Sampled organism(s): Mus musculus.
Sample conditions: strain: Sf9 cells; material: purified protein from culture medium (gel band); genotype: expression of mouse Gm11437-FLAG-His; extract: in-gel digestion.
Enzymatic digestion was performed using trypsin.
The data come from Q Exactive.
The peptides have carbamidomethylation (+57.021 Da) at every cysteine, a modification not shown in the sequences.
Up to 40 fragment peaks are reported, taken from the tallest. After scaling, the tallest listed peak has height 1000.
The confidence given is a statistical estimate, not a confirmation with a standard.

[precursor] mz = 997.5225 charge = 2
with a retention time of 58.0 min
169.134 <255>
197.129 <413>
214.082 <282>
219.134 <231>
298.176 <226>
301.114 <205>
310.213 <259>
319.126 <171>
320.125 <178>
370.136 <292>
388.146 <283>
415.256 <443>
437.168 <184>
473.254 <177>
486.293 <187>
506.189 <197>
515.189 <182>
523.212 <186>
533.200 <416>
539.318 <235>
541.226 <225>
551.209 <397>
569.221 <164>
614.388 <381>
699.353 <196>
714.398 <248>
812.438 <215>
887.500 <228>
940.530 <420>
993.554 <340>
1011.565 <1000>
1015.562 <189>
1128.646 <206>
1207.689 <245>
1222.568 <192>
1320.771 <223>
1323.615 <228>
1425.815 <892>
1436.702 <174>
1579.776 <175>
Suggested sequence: SSGSSYPSLLQCLKAPVLS, probability 99%
Molecular formula: C87H144N22O29S | Share of listed intensity explained: 51% | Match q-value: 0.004 | Protein's organism: Sus scrofa | Neutral mass: 1993.030 Da | Cleavage: one end was not made by the enzyme
Interpreted peaks:
- 219.134: y2+
- 415.256: y4+
- 486.293: y5+
- 614.388: y6+
- 887.500: y8+
- 1015.562: y9+
- 1128.646: y10+
- 1425.815: y13+
- 319.126: b4+
- 569.221: b6+
- 1579.776: b15+
- 214.082: b3-H2O+
- 301.114: b4-H2O+
- 388.146: b5-H2O+
- 551.209: b6-H2O+
- 541.226: a6+
- 298.176: internal PSL
- 310.213: internal PVL
- 473.254: internal CLKA
- 539.318: internal PSLLQ
- 699.353: internal PSLLQC